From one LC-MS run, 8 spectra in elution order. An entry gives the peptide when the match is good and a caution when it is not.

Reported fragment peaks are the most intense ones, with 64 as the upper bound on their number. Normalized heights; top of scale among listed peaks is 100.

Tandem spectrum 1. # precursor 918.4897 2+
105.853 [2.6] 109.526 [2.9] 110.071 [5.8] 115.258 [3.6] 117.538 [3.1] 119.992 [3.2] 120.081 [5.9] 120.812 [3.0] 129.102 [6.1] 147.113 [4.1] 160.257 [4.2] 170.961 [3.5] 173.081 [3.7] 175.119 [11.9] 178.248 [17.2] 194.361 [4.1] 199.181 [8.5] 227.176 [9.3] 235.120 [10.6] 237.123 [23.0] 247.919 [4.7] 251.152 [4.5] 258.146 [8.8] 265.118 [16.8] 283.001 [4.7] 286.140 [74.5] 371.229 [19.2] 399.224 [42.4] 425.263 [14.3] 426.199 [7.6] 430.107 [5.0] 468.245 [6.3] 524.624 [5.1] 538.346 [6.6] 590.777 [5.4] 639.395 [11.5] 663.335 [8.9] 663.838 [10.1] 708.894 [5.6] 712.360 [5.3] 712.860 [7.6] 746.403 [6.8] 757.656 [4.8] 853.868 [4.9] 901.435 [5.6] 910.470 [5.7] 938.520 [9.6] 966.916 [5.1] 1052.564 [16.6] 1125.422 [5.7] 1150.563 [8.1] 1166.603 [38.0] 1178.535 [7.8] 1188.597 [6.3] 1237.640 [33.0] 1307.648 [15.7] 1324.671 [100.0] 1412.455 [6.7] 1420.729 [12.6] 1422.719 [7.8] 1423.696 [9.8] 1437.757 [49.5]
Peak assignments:
- immonium H, 110.07
- y(1), 175.12
- II-28 internal, 199.18
- II internal, 227.18
- LH internal, 251.15
- a(3), 258.15
- b(3), 286.14
- a(4), 371.23
- b(4), 399.22
- y(3), 425.26
- y(4), 538.35
- y(5), 639.40
- y(8), 938.52
- y(9), 1052.56
- y(10), 1166.60
- y(11), 1237.64
- y(12)-17, 1307.65
- y(12), 1324.67
- y(13)-17, 1420.73
- y(13), 1437.76
Call: GDIIISANNNGQTLHLR (very high, 99%)

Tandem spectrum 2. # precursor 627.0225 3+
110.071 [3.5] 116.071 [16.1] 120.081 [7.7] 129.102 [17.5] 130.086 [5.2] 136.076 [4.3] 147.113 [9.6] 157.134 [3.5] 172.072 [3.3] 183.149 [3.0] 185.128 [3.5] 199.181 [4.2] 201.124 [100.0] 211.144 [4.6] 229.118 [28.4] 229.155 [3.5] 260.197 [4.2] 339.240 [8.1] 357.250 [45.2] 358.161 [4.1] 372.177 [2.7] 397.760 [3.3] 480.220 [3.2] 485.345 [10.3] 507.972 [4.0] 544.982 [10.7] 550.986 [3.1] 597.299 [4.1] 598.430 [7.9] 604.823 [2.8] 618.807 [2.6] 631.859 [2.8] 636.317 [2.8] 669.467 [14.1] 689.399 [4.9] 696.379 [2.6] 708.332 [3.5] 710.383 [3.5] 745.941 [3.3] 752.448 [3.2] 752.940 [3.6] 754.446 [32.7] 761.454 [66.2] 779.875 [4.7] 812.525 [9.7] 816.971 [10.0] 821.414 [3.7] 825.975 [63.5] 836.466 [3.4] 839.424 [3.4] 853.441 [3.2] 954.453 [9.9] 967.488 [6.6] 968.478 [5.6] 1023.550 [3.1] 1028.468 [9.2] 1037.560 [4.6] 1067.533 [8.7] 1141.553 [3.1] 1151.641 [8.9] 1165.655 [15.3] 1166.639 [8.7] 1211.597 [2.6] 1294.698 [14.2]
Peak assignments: no assignments
Call: no peptide assigned

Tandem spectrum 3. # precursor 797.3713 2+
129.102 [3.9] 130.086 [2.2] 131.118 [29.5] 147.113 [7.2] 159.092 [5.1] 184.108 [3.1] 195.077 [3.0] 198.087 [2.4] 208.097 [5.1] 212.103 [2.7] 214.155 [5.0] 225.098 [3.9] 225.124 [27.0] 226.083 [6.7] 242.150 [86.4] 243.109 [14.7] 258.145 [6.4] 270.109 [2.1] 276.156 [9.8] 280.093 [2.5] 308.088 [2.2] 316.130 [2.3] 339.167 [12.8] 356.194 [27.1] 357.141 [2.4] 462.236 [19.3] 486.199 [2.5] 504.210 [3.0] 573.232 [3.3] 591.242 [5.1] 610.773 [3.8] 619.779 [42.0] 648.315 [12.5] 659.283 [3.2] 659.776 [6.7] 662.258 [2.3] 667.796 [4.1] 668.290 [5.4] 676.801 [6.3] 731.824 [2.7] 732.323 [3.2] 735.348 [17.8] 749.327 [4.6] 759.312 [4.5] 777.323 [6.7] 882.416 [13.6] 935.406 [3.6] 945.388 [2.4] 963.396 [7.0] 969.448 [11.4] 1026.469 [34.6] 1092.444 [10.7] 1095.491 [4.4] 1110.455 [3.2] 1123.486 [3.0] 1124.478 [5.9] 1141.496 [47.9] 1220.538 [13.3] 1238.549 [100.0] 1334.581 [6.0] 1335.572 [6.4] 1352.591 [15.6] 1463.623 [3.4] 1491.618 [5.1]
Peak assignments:
- y(1)-18, 129.10
- y(1)-17, 130.09
- y(1), 147.11
- immonium W, 159.09
- NP-28 internal, 184.11
- NP internal, 212.10
- a(2), 214.16
- b(2)-17, 225.12
- b(2), 242.15
- QN internal, 243.11
- y(2)-18, 258.15
- PN(+0.98)G internal, 270.11
- y(2), 276.16
- WE internal, 316.13
- b(3)-17, 339.17
- b(3), 356.19
- PN(+0.98)GS internal, 357.14
- y(3), 462.24
- PN(+0.98)GSF internal, 504.21
- PN(+0.98)GSFS internal, 591.24
- y(10)-18^2, 610.77
- y(10)^2, 619.78
- y(4), 648.32
- y(11)-18^2, 667.80
- y(11)-17^2, 668.29
- y(11)^2, 676.80
- y(12)-18^2, 731.82
- y(12)-17^2, 732.32
- y(5), 735.35
- y(6), 882.42
- y(7), 969.45
- y(8), 1026.47
- y(9)-18, 1123.49
- y(9)-17, 1124.48
- y(9), 1141.50
- y(10)-18, 1220.54
- y(10), 1238.55
- y(11)-18, 1334.58
- y(11)-17, 1335.57
- y(11), 1352.59
- y(12)-17, 1463.62
Call: LQNPN(+0.98)GSFSWWEK (very high, 99%)

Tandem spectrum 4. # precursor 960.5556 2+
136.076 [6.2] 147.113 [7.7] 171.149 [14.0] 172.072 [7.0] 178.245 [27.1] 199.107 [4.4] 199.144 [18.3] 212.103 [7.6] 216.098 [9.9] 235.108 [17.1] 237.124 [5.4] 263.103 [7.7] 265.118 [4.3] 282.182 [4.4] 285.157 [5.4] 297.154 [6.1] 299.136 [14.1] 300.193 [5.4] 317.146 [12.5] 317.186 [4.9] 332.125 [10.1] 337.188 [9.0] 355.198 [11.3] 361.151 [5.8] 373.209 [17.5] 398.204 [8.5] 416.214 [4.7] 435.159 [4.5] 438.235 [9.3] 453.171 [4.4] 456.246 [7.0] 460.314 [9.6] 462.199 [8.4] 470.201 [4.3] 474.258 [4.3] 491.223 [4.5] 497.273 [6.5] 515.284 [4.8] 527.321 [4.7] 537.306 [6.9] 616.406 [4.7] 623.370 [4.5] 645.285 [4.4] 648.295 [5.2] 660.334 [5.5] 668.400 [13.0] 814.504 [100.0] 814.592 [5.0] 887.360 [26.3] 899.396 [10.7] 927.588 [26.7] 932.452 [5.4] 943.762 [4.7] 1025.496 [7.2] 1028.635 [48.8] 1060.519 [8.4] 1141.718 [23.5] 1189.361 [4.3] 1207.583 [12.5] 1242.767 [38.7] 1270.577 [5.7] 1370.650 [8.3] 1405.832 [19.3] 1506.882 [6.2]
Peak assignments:
- immonium Y, 136.08
- y(1), 147.11
- a(2), 171.15
- PT internal, 199.11
- b(2), 199.14
- TN internal, 216.10
- TY-28 internal, 237.12
- TY internal, 265.12
- b(3)-18, 282.18
- TNT-18 internal, 299.14
- b(3), 300.19
- TNT internal, 317.15
- PTK(+27.99)-18 internal, 337.19
- PTK(+27.99) internal, 355.20
- VTNT internal, 416.21
- PTK(+27.99)T internal, 456.25
- y(4), 460.31
- b(5)-18, 497.27
- b(5), 515.28
- y(5), 616.41
- b(6)-18, 660.33
- PTK(+27.99)TVL internal, 668.40
- y(7), 814.50
- y(8), 927.59
- y(9), 1028.64
- y(10), 1141.72
- y(11), 1242.77
- y(12), 1405.83
- y(13), 1506.88
Call: VVTNTYTLTLPTK(+27.99)TVLK (high, 90%)

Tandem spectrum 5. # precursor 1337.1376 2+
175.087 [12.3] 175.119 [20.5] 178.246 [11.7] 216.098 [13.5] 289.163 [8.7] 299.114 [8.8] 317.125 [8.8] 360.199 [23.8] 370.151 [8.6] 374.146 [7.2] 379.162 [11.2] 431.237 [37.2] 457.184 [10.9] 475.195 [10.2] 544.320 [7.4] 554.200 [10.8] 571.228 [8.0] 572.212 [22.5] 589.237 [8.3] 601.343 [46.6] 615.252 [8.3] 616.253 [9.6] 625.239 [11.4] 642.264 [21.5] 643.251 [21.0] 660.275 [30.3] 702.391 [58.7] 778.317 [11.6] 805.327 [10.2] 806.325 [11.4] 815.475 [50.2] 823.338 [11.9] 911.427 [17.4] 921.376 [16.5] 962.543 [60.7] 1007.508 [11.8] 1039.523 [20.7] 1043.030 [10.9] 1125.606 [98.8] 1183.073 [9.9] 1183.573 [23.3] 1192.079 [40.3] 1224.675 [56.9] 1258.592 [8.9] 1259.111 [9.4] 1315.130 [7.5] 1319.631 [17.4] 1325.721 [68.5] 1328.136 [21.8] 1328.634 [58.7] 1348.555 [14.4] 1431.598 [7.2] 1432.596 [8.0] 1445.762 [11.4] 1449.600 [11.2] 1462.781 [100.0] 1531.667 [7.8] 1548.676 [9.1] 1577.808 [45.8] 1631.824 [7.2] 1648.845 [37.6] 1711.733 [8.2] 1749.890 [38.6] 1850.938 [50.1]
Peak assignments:
- y(1), 175.12
- b(3), 216.10
- y(2), 289.16
- W(+15.99)N internal, 317.13
- y(3), 360.20
- GW(+15.99)N internal, 374.15
- y(4), 431.24
- b(5)-18, 457.18
- b(5), 475.20
- y(5), 544.32
- b(6)-18, 571.23
- b(6)-17, 572.21
- b(6), 589.24
- y(6), 601.34
- b(7)-18, 642.26
- b(7)-17, 643.25
- b(7), 660.28
- y(7), 702.39
- b(8)-18, 805.33
- y(8), 815.48
- b(8), 823.34
- y(9), 962.54
- y(18)^2, 1007.51
- y(19)^2, 1043.03
- y(10), 1125.61
- y(21)-18^2, 1192.08
- y(11), 1224.68
- y(12), 1325.72
- precursor-18^2, 1328.14
- precursor-17^2, 1328.63
- b(13), 1348.56
- b(14)-18, 1431.60
- b(14)-18 iso1, 1432.60
- y(13)-17, 1445.76
- b(14), 1449.60
- y(13), 1462.78
- b(15), 1548.68
- y(14), 1577.81
- y(15)-17, 1631.82
- y(15), 1648.85
- b(16), 1711.73
- y(16), 1749.89
- y(17), 1850.94
Call: TGGGW(+15.99)NAYTTADHTVYFLTGIAANR (moderate, 70%)

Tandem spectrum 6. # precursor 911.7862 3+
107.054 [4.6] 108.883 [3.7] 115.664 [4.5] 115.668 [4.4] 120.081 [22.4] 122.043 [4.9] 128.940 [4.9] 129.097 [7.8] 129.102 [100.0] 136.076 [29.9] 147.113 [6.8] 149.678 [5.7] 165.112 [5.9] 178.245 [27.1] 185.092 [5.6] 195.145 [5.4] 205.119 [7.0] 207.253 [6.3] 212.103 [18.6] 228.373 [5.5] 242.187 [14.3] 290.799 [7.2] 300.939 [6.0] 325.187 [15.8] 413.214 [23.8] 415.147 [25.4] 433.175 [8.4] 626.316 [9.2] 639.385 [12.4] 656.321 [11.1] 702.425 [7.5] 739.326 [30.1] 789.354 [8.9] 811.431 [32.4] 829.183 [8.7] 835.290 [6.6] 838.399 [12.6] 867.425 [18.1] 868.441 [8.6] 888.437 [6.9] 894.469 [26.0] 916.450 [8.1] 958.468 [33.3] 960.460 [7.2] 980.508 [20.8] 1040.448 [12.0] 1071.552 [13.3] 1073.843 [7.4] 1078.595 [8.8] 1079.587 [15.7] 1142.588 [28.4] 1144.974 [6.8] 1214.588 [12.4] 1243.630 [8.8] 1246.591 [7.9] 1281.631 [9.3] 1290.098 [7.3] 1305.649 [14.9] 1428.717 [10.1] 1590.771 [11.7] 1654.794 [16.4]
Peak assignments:
- immonium F, 120.08
- y(1)-18, 129.10
- immonium Y, 136.08
- y(1), 147.11
- PN internal, 212.10
- b(2), 242.19
- PNI internal, 325.19
- y(3), 413.21
- PDSD internal, 415.15
- IM(+15.99)GD internal, 433.18
- PNIVSD internal, 626.32
- y(5), 639.39
- b(6), 656.32
- y(7), 811.43
- b(8), 867.43
- b(16)^2, 888.44
- y(8)-64, 894.47
- y(8), 958.47
- b(9), 980.51
- y(9), 1071.55
- y(10)-64, 1078.60
- b(10), 1079.59
- y(10), 1142.59
- y(22)-64^2, 1214.59
- y(22)^2, 1246.59
- b(12), 1281.63
- y(11), 1305.65
- b(13), 1428.72
- y(14), 1654.79
Call: IKPDSDPNIVSDFYAIM(+15.99)GDILHEK (very high, 99%)

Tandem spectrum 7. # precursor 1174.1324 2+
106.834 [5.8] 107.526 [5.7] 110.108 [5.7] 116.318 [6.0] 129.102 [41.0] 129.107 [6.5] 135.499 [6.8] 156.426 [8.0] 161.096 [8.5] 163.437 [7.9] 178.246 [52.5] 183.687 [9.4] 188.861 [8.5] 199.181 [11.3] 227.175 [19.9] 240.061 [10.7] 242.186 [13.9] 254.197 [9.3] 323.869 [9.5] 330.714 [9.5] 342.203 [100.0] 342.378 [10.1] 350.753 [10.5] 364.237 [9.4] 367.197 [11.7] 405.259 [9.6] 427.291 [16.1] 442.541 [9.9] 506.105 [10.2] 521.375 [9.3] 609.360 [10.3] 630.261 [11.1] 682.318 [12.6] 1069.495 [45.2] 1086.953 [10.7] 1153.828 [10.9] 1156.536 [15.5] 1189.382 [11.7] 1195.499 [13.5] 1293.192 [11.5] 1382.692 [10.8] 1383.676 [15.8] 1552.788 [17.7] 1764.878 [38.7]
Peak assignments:
- y(1)-18, 129.10
- a(2), 199.18
- b(2), 227.18
- IK internal, 242.19
- b(3), 342.20
- y(3), 367.20
- LLLS internal, 427.29
- PDGLLL internal, 609.36
- y(7), 682.32
- y(10), 1069.50
- y(11), 1156.54
- y(13), 1382.69
- y(15), 1552.79
- y(17), 1764.88
Call: IIDIKPDGLLLSPFE(+14.02)NSGGYGK (low, 40%)

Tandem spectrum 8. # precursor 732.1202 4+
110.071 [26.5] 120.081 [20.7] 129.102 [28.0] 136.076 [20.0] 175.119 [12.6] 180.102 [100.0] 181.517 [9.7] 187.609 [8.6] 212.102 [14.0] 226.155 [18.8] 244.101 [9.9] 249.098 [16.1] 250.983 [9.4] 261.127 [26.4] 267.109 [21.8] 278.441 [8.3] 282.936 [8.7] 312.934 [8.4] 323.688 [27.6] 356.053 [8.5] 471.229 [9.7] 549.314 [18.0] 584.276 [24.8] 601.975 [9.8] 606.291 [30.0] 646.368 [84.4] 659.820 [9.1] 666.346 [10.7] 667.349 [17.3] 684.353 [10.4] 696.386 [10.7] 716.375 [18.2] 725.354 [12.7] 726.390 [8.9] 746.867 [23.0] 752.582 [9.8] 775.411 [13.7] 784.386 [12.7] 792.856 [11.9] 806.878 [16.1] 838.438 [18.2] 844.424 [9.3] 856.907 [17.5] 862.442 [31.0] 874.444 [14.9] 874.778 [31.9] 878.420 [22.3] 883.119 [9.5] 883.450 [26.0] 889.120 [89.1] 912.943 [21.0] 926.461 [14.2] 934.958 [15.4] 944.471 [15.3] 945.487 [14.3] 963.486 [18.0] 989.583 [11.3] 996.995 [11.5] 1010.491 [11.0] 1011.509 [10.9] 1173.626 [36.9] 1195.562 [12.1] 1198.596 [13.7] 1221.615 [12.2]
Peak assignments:
- immonium F, 120.08
- y(1), 175.12
- b(2), 261.13
- y(5)^2, 323.69
- y(4), 549.31
- b(5)-17, 584.28
- y(5), 646.37
- b(6)-64, 666.35
- PKDELT internal, 684.35
- y(6), 775.41
- y(7)-18, 844.42
- y(7), 862.44
- y(15)^2, 878.42
- y(23)^3, 889.12
- b(8)-18, 926.46
- y(16)^2, 934.96
- b(8), 944.47
- y(8)-18, 945.49
- y(8), 963.49
- y(10), 1173.63
Call: IM(+15.99)PKDELTILVQTTDPLTSEPFNLR and a calcium ion in place of two protons (+37.947 Da), position not fixed by the fragments (low, 40%)

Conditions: Sampled organism(s): Prevotella intermedia ATCC 25611 = DSM 20706. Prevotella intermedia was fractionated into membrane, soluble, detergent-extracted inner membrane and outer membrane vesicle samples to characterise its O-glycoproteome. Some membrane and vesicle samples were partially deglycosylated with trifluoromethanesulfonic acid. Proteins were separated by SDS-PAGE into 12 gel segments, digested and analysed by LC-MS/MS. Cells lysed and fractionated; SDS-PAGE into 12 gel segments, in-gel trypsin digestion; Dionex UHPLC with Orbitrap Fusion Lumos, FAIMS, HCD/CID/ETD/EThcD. The sample: strain: ATCC 25611. The protease here was trypsin. Acquired on Orbitrap Fusion Lumos.